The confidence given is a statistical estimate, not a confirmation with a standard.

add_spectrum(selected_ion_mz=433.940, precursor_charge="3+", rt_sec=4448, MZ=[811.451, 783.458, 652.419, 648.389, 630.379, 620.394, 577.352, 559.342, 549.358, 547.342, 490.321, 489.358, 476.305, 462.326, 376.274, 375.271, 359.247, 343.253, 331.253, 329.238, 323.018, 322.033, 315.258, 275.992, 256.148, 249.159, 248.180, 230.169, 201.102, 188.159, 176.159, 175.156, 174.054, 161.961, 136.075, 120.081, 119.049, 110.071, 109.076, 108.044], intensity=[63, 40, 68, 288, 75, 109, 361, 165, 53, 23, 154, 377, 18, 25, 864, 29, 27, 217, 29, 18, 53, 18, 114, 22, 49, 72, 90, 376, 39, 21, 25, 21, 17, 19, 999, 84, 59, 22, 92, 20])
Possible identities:
* [TMT6plex]-IFSAYIK[TMT6plex] - 99%
Formula: C58[13C]8H104N10[15N]2O14
Calculated mass: 1298.8004 Da
Explained intensity: 85%
Bonds covered: 6 of 6
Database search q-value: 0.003
Neutral mass: 1298.798 Da
Ion assignments: 120.08 [imm(F)], 136.08 [imm(Y)], 230.17 [cleaved tag], 315.26 [a1], 343.25 [b1], 359.25 [y1-NH3], 376.27 [y1], 462.33 [a2], 489.36 [y2], 490.32 [b2], 549.36 [a3], 559.34 [b3-H2O], 577.35 [b3], 620.39 [a4], 630.38 [b4-H2O], 648.39 [b4], 652.42 [y3], 783.46 [a5], 811.45 [b5]

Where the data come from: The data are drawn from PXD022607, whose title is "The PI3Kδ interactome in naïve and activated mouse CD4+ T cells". The sample was prepared from Mus musculus. Sample conditions: material: CD4+ T cell blasts; extract: streptavidin affinity purification; mixed: p110δ-AviTag vs control pull-down, unstimulated vs TCR-stimulated. Protease: trypsin. The peptide ions were fragmented by HCD; the mass spectrometer was Q Exactive Plus.